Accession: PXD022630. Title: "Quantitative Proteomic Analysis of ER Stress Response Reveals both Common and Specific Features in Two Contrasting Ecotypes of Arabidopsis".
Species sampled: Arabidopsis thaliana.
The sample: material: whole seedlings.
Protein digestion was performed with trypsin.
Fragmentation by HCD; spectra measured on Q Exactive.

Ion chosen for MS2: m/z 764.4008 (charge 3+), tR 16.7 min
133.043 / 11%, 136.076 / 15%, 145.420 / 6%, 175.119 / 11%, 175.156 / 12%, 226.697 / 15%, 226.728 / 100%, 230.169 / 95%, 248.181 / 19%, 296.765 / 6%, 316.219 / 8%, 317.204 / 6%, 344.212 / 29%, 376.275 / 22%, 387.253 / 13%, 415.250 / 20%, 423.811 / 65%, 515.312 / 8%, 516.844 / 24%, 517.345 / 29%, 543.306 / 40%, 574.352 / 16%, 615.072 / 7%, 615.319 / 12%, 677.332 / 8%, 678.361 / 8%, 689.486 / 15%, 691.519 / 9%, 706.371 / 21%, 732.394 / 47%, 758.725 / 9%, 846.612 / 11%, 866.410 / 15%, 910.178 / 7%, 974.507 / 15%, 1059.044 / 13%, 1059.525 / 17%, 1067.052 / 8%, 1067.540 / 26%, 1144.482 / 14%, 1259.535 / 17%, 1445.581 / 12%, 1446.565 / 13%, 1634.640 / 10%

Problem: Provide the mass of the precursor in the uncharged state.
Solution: Neutral mass = 3 × (m/z − 1.00728) = 2290.181 Da.

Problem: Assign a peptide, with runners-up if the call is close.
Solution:
1. (tmt)-NAQYC(cam)YDDADLK(tmt)K(tmt) [99%]

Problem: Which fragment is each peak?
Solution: 133.04 -> imm. C(cam), 136.08 -> imm. Y, 230.17 -> intact tag, 316.22 -> a1, 344.21 -> b1, 376.28 -> y1, 387.25 -> a2, 415.25 -> b2, 423.81 -> y3 2+, 515.31 -> a3, 516.84 -> y5 2+, 517.35 -> y5 2+ M+1, 543.31 -> b3, 574.35 -> y6 2+, 706.37 -> b4, 758.73 -> precursor-NH3 3+, 846.61 -> y3, 866.41 -> b5, 974.51 -> y12 2+, 1144.48 -> b7, 1259.54 -> b8, 1445.58 -> b10, 1446.57 -> b10 M+1

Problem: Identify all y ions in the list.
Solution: y1, y3, y5, y6 and y12.